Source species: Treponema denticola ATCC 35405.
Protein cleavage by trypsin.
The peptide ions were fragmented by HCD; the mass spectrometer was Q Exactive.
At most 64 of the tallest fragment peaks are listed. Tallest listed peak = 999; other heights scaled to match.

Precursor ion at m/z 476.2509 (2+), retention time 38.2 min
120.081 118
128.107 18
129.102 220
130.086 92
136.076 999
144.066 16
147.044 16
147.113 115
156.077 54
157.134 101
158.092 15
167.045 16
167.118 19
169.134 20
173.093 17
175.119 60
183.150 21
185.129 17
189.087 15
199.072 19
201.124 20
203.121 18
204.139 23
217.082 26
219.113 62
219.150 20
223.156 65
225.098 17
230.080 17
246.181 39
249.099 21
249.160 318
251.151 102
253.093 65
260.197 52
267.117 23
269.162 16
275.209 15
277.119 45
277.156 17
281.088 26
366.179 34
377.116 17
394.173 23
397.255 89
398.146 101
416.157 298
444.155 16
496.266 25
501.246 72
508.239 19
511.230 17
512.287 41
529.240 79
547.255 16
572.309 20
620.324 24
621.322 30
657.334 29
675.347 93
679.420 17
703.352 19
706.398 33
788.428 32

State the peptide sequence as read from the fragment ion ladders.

With m/z 476.2509 and charge 2+, the precursor has a neutral mass of 950.487 Da.

y ladder (C-terminus first), start = water + proton (19.018):
y1 147.113: +128.095 = K
y2 260.197: +113.084 = L/I
y3 397.255: +137.058 = H
y4 512.287: +115.032 = D
y5 675.347: +163.060 = Y
y6 788.428: +113.081 = L/I
From the last y ion up to MH+: 163.07 = Y

Matched to YIYDHLK, 950.486 Da calc. Telling L from I takes more than these masses.

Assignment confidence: 99%
Identified fragments: 136.076 Imm-Y; 249.160 a2; 416.157 int(YDH); 129.102 y1-H2O; 147.113 y1; 251.151 int(HL); 675.347 y5; 130.086 y1-NH3; 397.255 y3; 529.240 int(IYDH); 223.156 int(HL-CO); 253.093 int(DH); 260.197 y2; 512.287 y4; 366.179 int(DHL); 788.428 y6; 657.334 y5-H2O; 225.098 int(DH-CO); 277.156 b2